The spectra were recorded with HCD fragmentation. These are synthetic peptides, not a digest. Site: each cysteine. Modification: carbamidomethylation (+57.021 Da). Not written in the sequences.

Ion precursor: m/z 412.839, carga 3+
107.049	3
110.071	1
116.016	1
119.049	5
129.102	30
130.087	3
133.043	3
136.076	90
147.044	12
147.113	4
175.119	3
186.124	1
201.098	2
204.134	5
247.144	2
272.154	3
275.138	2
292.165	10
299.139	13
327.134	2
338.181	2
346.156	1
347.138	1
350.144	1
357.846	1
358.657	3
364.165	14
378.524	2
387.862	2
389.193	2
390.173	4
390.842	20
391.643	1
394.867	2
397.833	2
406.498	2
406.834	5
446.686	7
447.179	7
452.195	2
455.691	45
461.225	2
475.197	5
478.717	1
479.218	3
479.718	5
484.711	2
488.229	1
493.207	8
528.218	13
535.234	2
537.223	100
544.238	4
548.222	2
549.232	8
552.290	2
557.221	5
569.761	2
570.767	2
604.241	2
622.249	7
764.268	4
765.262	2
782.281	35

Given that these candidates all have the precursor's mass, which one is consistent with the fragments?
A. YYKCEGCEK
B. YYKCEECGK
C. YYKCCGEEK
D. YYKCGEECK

The answer is B.

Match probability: 0.99
Identified fragments: 147.11 y1; 204.13 y2; 364.17 y3; 493.21 y4; 622.25 y5; 782.28 y6; 391.64 y6^2; 455.69 y7^2; 537.22 y8^2; 327.13 b2; 129.10 y1-H2O; 130.09 y1-NH3; 186.12 y2-H2O; 346.16 y3-H2O; 347.14 y3-NH3; 475.20 y4-H2O; 604.24 y5-H2O; 764.27 y6-H2O; 765.26 y6-NH3; 446.69 y7-H2O^2; 447.18 y7-NH3^2; 528.22 y8-H2O^2; 299.14 a2; 406.83 precursor-H2O^3; 292.17 internal YK; 452.20 internal YKC; 133.04 Imm-C(cam); 136.08 Imm-Y